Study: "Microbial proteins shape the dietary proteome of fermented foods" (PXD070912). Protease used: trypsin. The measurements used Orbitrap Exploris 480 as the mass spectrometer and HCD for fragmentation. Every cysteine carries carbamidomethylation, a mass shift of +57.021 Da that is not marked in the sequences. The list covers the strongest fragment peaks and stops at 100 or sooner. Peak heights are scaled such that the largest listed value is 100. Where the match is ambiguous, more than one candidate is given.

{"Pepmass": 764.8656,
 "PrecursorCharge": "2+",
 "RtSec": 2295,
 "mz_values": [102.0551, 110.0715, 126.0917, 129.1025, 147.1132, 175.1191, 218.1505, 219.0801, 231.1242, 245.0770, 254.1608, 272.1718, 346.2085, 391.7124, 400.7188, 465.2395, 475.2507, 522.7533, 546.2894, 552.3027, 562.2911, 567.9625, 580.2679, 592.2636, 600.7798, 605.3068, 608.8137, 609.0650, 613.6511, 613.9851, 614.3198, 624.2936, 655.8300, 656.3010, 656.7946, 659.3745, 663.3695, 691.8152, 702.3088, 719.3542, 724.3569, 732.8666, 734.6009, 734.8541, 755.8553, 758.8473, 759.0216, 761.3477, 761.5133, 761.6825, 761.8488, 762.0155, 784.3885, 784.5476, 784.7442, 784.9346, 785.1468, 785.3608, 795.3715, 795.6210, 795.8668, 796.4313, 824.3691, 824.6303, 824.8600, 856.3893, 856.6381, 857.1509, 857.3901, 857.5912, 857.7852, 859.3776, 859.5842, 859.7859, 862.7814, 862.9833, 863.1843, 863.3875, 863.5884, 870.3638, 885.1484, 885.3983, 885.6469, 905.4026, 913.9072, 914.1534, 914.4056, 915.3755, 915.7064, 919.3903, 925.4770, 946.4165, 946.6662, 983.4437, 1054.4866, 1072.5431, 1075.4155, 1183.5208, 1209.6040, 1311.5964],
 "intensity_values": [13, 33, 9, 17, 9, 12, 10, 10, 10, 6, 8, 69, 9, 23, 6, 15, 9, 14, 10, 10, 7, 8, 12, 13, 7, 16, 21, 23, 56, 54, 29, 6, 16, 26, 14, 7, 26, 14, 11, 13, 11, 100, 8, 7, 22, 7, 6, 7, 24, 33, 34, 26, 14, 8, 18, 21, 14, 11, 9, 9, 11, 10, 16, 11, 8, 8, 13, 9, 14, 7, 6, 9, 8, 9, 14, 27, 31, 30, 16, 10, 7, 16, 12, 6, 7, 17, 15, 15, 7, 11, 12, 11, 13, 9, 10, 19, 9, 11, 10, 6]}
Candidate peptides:
  M[Oxidation]ATHFEHLAEQAK (confident, 99%)
PTMs: oxidation on M1
Elemental formula: C66H101N19O21S
Theoretical neutral mass: 1527.7140 Da
Backbone bonds with an ion: 11 of 12
Residues the ladder does not order: M1-A2
Peak labels:
* 102.0551 = Imm-E
* 110.0715 = Imm-H
* 129.1025 = y1-H2O
* 147.1132 = y1
* 218.1505 = y2
* 219.0801 = b2
* 346.2085 = y3
* 475.2507 = y4
* 546.2894 = y5
* 592.2636 = b10++
* 605.3068 = y10++
* 655.8300 = y11++
* 656.3010 = b11++
* 659.3745 = y6
* 691.8152 = b12++
* 732.8666 = precursor-CH4SO++
* 755.8553 = precursor-H2O++
* 796.4313 = y7
* 870.3638 = b7
* 925.4770 = y8
* 983.4437 = b8
* 1054.4866 = b9
* 1072.5431 = y9
* 1183.5208 = b10
* 1209.6040 = y10
* 1311.5964 = b11